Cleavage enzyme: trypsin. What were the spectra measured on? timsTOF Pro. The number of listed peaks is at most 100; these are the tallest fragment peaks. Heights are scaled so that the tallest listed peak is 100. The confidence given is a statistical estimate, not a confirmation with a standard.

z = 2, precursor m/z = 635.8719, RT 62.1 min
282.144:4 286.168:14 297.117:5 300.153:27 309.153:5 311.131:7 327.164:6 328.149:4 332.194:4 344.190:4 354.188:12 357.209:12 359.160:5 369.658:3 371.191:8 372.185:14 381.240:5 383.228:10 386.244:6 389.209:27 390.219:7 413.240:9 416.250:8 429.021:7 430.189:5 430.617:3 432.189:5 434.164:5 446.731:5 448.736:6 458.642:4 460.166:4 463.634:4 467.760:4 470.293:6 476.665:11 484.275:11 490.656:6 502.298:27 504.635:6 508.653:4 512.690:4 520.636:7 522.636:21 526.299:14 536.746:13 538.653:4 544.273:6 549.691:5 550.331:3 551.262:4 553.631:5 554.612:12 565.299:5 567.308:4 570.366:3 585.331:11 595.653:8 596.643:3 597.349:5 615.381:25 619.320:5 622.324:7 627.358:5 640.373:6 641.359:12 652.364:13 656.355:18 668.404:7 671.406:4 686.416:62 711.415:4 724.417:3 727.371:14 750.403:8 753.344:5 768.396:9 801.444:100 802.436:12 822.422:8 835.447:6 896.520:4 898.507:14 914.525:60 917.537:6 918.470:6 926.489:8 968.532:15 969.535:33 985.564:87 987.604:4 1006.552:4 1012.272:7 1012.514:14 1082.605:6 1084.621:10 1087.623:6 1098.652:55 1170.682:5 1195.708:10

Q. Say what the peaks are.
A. 389.209 y3, 502.298 y4, 615.381 y5, 686.416 y6, 801.444 y7, 914.525 y8, 985.564 y9, 1098.652 y10, 357.209 b4, 470.293 b5, 585.331 b6, 656.355 b7, 372.185 y3-17, 896.520 y8-18, 968.532 y9-17, 484.275 y9-18^2+, 567.308 b6-18, 627.358 p-17^2+, 300.153 int. AID, 371.191 int. AIDA, 413.240 int. IAID

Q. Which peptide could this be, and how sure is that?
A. TAIAIDAIINQK (very high)

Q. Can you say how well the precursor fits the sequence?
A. Using the theoretical m/z of 635.8719, one obtains an error of 0.0 ppm.

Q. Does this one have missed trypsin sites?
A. Missed cleavages: none.

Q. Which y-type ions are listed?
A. y3, y4, y5, y6, y7, y8, y9 and y10.